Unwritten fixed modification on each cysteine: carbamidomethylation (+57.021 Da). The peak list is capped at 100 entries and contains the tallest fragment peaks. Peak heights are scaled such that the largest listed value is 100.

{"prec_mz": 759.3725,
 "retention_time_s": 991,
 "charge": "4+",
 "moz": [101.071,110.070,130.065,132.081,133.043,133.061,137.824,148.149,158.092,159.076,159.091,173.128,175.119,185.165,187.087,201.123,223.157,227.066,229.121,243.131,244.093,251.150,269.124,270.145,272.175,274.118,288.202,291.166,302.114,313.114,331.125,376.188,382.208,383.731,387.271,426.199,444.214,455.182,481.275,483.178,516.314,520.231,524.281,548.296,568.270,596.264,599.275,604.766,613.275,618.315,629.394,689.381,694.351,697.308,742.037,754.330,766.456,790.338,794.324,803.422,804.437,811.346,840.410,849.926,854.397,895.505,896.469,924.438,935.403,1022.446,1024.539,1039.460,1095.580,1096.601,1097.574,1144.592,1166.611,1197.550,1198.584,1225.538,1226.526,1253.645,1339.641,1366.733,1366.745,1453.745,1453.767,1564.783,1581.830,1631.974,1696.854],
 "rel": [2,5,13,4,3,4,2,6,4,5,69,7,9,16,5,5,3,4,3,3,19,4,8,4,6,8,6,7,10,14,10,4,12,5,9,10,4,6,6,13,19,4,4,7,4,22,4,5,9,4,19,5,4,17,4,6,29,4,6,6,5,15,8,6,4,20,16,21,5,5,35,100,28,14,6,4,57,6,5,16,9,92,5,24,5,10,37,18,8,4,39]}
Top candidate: NACHLTGGLDWIDQSLSAAEEHLEVLR
How sure: near certain, 99%
PTMs: only the fixed ones; Elemental formula: C130H204N38O44S; Calculated monoisotopic mass: 3033.4614 Da; Precursor mass error: -0.2 ppm; Explained intensity: 79%; Cleavages seen: 23 of 26; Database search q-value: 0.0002; Order not fixed by the main ion series: N1-H4
Assignments:
175.119,y1
288.202,y2
387.271,y3
516.314,y4
629.394,y5
766.456,y6
383.731,y6^2+
895.505,y7
1024.539,y8
1095.580,y9
548.296,y9^2+
1166.611,y10
1253.645,y11
1366.733,y12
1453.767,y13
1581.830,y14
1696.854,y15
742.037,y19^3+
483.178,b4
596.264,b5
697.308,b6
754.330,b7
811.346,b8
924.438,b9
1039.460,b10
520.231,b10^2+
1225.538,b11
613.275,b11^2+
618.315,y11-H2O^2+
1564.783,y14-NH3
840.410,y15-NH3^2+
896.469,y16-H2O^2+
794.324,b8-NH3
1022.446,b10-NH3
604.766,b11-NH3^2+
158.092,a2
455.182,a4
568.270,a5
1197.550,a11
159.076,int(TG)
173.128,int(SL-CO)
201.123,int(SL)
244.093,int(DQ)
251.150,int(HL)
274.118,int(DW-CO)
302.114,int(DW)
313.114,int(DQS-H2O)
331.125,int(DQS)
101.071,immonium Q
110.070,immonium H
133.043,immonium C(cam)
159.091,immonium W

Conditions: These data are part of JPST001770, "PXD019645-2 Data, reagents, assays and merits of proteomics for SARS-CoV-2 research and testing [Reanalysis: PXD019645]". Enzymatic digestion was performed using trypsin. Acquired on Orbitrap Fusion Lumos.